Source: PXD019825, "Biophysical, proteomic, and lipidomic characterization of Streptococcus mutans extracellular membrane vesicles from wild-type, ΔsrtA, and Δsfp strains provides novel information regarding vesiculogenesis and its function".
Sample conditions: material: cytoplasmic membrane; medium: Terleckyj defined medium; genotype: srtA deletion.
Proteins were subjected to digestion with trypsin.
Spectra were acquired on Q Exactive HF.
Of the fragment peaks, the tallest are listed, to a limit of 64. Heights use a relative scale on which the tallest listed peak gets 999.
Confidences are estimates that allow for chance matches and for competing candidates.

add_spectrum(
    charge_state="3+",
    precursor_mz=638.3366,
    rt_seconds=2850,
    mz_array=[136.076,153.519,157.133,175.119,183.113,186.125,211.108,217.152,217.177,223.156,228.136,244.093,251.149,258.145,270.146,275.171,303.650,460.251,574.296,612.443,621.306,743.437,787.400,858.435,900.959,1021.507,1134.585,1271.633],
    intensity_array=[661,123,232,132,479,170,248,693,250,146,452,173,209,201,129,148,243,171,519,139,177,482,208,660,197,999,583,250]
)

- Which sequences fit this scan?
  #1 LNEATIHLYANVNGQQK	very strong, 99%

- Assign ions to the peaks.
  y9 1021.507, immonium Y 136.076, y8 858.435, y10 1134.585, y5 574.296, b2 228.136, y11 1271.633, b2-NH3 211.108, internal-IH 251.149, y7 787.400, y2-NH3 258.145, internal-NE 244.093, y4 460.251, y2 275.171, internal-IH-CO 223.156

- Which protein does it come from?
  ATP-dependent Clp protease ATP-binding subunit (IGS65_005135, A0AAX1JZI0), residues 8 to 24.

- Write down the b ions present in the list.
  b2.

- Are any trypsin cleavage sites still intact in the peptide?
  No, none.

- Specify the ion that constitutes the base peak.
  m/z 1021.507, ion y9, the last 9 residues (YANVNGQQK), charge 1+.